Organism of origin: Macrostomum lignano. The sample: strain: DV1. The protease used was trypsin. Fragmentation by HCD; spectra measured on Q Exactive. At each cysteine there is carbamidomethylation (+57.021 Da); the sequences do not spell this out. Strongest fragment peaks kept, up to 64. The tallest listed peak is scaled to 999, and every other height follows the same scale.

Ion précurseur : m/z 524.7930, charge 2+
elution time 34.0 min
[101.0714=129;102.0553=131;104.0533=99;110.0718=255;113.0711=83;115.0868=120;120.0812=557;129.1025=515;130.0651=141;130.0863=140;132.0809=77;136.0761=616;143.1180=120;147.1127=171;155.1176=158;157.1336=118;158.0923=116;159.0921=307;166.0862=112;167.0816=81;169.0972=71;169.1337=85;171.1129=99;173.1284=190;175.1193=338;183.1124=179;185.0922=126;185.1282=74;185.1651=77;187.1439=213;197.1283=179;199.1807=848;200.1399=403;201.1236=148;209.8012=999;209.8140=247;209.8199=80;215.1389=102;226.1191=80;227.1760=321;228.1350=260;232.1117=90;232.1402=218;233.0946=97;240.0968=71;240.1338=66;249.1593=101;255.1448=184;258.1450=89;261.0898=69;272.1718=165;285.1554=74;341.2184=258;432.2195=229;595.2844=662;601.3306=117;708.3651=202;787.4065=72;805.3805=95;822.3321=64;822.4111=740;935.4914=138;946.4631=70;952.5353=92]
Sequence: LLNIYAEGR (99%)
Modifications: none; Backbone bonds with an ion: 7 of 8; Precursor neutral mass: 1047.571 Da; Residues whose order the peaks leave open: A6-E7
Fragment matches: 102.0553 imm(E) | 136.0761 imm(Y) | 158.0923 y1-17 | 175.1193 y1 | 199.1807 a2 | 227.1760 b2 | 232.1402 y2 | 341.2184 b3 | 432.2195 y4 | 595.2844 y5 | 708.3651 y6 | 805.3805 y7-17 | 822.4111 y7 | 935.4914 y8